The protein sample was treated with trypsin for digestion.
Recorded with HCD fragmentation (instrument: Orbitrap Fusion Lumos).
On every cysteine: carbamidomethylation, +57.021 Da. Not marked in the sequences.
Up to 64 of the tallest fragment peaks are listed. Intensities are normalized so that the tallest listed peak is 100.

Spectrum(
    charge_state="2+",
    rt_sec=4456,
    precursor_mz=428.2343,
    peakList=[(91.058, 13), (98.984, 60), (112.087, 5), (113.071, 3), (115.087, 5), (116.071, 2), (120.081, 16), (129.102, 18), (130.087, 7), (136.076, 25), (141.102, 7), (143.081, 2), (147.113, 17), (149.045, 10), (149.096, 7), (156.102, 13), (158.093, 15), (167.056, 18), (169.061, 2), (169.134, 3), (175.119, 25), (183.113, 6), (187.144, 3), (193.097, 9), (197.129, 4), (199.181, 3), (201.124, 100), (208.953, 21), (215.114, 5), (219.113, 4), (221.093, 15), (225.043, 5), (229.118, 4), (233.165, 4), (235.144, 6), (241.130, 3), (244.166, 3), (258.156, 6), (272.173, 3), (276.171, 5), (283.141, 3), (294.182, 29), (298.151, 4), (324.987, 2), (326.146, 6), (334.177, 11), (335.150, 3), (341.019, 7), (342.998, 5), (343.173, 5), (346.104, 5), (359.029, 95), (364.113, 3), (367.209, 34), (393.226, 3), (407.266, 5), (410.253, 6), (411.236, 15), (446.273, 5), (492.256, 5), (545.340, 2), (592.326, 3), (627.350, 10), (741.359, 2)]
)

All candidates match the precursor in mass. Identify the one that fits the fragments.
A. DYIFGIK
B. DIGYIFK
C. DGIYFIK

DIGYIFK, option B.

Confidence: 95%
Fragment matches: 201.124 [a(2)] | 294.182 [y(2)] | 136.076 [imm Y] | 129.102 [y(1)-H2O] | 147.113 [y(1)] | 120.081 [imm F] | 334.177 [IGY internal] | 627.350 [y(5)] | 130.087 [y(1)-NH3] | 407.266 [y(3)] | 276.171 [y(2)-H2O] | 229.118 [b(2)]